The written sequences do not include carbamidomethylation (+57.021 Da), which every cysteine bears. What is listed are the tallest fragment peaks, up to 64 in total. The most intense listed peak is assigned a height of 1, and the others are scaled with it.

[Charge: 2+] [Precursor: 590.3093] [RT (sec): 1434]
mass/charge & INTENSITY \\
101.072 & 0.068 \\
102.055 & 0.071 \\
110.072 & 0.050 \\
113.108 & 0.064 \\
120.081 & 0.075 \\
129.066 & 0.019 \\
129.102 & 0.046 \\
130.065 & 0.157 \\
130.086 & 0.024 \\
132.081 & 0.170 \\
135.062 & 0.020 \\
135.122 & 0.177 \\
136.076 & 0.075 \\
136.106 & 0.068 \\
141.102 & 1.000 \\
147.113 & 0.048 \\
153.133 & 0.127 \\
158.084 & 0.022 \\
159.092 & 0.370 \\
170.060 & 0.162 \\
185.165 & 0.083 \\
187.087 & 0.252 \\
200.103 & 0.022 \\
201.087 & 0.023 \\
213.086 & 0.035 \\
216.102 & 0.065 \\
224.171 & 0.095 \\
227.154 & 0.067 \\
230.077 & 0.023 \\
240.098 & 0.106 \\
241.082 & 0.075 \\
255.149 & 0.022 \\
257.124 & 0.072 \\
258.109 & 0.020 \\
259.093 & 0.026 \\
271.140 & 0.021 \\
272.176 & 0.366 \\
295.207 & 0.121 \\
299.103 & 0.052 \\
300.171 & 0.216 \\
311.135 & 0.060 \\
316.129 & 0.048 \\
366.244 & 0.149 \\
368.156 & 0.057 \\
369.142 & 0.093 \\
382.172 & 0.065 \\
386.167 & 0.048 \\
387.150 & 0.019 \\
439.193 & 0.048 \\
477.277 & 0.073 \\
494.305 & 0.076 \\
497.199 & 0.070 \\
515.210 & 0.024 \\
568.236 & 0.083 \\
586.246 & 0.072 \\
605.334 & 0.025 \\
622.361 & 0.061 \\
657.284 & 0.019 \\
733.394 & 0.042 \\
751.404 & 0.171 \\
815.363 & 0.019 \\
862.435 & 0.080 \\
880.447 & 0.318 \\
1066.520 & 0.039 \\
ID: LWEEQQAAAK(+6) - very strong
Formula: C46[13C]6H80N14O17; Theoretical neutral mass: 1178.6027 Da; Precursor mass error: +1.1 ppm; Matched intensity: 47%; Bond coverage: 9 of 9; Protein match: Glucosidase 2 subunit beta (Prkcsh, O08795); Neutral mass: 1178.604 Da
Interpreted peaks:
101.072	imm(Q)
102.055	imm(E)
135.122	y1-18
136.106	y1-17
153.133	y1
159.092	imm(W)
224.171	y2
271.140	internal QAA
272.176	a2
295.207	y3
300.171	b2
366.244	y4
368.156	internal EQQ-18
369.142	internal EEQ-18
386.167	internal EQQ
387.150	internal EEQ
477.277	y5-17
494.305	y5
515.210	internal EEQQ
605.334	y6-17
622.361	y6
733.394	y7-18
751.404	y7
862.435	y8-18
880.447	y8
1066.520	y9

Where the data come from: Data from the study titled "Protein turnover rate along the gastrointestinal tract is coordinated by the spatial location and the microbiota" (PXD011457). Biological source: Mus musculus. Recorded for this sample: treatment: germ-free. Cleavage enzyme: trypsin. How were the ions fragmented? By HCD.